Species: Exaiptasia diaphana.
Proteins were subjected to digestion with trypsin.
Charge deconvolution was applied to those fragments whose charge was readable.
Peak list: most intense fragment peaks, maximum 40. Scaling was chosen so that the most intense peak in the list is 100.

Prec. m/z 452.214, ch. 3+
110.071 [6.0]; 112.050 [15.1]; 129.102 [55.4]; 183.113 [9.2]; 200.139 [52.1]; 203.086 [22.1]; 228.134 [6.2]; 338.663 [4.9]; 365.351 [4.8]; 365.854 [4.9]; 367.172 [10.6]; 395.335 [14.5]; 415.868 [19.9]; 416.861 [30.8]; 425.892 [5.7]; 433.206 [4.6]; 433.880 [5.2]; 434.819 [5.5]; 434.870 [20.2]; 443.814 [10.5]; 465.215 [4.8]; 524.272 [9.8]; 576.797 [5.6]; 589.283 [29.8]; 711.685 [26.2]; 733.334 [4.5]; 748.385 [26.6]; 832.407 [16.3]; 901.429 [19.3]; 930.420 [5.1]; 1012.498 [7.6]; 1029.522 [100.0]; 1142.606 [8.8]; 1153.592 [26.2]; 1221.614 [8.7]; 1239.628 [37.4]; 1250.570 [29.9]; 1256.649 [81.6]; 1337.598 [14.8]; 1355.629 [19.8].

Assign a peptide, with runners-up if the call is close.
NLKS(+79.97)VGSHYNR
Reliability: secure, 99%

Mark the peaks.
1029.522 y9-H3PO4 | 200.139 a2 | 589.283 y4 | 901.429 y8-H3PO4 | 832.407 y7 | 367.172 y6 2+ | 1142.606 y10-H3PO4 | 228.134 b2 | 110.071 imm(H) | 338.663 y5 2+ | 733.334 y6

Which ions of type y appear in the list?
y4, y5, y6 and y7.

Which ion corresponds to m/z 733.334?
The peak at m/z 733.334 is y6: the last 6 residues (GSHYNR), charge 1+.

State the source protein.
Actin (A0A913WRL4), residues 794 to 804.